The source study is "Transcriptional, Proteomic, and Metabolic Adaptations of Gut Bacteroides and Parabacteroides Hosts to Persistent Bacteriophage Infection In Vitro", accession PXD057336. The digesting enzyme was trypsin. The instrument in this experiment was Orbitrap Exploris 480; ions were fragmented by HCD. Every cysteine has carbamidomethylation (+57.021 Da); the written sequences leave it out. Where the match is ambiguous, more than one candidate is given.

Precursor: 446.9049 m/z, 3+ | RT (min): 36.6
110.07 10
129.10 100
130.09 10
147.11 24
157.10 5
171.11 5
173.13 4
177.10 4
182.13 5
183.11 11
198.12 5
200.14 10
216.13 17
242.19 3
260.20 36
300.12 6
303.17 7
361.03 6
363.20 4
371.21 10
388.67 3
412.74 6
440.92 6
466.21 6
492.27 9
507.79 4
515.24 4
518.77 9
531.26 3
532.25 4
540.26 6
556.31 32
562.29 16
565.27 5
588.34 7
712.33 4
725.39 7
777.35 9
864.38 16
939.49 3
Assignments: 147.11 y1 +K | 260.20 y2 +I | 588.34 y5 +NVD | 725.39 y6 +H | 363.20 y6^2 | 412.74 y7^2 +V | 939.49 y8 +D | 518.77 y9^2 +P | 562.29 y10^2 +S | 216.13 b2 +SK | 303.17 b3 +S | 515.24 b5 +PD | 540.26 b10^2 | 129.10 y1-H2O | 130.09 y1-NH3 | 242.19 y2-H2O | 198.12 b2-H2O | 531.26 b10-H2O^2 | 300.12 internal SPD | 466.21 internal DVHN | 110.07 imm. H
ID: SKSPDVHNVDIK (confidence 0.99)
Modifications: none; Formula: C57H95N17O20; Precursor mass error: -0.8 ppm; Intensity explained: 66%; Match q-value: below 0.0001; Order not fixed by the main ion series: S1-K2, N8-D10